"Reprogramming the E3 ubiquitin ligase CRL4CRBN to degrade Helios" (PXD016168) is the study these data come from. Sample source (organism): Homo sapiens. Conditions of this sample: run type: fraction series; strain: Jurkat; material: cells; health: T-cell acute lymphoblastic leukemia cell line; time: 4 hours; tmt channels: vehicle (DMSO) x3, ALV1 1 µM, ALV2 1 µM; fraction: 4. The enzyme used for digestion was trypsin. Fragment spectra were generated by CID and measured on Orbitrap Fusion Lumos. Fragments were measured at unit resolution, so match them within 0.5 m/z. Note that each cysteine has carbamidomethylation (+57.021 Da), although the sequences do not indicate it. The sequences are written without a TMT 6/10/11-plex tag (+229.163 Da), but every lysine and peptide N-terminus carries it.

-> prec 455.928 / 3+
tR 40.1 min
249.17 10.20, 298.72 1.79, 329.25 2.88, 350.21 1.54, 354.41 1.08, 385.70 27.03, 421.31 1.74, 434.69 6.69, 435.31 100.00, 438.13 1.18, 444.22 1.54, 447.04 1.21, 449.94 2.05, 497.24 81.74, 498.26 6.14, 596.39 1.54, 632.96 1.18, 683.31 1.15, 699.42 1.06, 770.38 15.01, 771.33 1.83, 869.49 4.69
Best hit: DPVSAAVPAPGR
Probability correct: 0.90
Next best: none
Chemical formula: C57[13C]4H101N16[15N]O18 | Theoretical neutral mass: 1364.7615 Da | Explained intensity: 93% | Bond coverage: 4 of 11 | Neutral mass: 1364.762 Da
Fragment matches: y5^2+ at 249.17; y3 at 329.25; b6^2+ at 385.70; b7^2+ at 435.31; precursor-H2O^3+ at 449.94; y5 at 497.24; y5 iso1 at 498.26; y6 at 596.39; b5 at 699.42; b6 at 770.38; b6 iso1 at 771.33; b7 at 869.49